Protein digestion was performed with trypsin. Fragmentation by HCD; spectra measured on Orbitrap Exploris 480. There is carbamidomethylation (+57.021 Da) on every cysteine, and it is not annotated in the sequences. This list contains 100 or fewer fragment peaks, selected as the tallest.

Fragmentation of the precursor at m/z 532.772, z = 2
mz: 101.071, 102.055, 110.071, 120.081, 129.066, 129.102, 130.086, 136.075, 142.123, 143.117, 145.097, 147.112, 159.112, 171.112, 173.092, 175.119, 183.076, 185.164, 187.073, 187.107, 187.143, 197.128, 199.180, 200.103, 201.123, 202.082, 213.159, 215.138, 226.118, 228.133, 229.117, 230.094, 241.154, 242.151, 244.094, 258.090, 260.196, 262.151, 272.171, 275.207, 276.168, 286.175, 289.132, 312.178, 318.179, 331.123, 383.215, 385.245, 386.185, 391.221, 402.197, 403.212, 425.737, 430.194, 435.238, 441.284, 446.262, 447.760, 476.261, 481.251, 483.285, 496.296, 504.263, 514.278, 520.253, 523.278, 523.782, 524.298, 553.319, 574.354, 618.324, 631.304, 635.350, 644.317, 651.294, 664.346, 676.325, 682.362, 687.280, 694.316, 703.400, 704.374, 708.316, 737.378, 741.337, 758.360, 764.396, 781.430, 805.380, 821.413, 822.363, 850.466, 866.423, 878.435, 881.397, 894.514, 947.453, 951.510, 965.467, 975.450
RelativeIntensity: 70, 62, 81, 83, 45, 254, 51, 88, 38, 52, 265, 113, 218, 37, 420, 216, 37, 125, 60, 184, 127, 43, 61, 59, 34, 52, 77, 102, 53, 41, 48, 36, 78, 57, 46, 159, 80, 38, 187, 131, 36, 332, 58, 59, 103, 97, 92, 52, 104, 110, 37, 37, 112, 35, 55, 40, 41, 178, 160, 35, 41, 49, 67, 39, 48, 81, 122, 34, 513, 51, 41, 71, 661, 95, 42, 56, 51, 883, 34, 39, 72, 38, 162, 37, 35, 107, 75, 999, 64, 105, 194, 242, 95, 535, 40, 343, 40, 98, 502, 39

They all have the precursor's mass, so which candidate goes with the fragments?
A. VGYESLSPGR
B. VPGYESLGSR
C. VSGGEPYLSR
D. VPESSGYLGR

Result: C, VSGGEPYLSR. b and y ions with a match: 2 for A, 4 for B, 10 for C and 3 for D.

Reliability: 99%
Fragment annotation: 102.06 E immonium | 136.08 Y immonium | 159.11 a2 | 175.12 y1 | 187.11 b2 | 202.08 SGG internal | 226.12 b3-H2O | 244.09 GGE internal | 262.15 y2 | 318.18 y5^2 | 331.12 SGGE internal | 402.20 a5 | 430.19 b5 | 618.32 y5-NH3 | 635.35 y5 | 764.40 y6 | 821.41 y7 | 878.44 y8 | 947.45 y9-H2O | 965.47 y9
Further peaks fit a co-eluting peptide: AGLNGM(ox)TMPR (2+), giving 129.07 b2 | 242.15 b3 | 272.17 y2 | 403.21 y3 | 504.26 y4 | 651.29 y5 | 708.32 y6 | 822.36 y7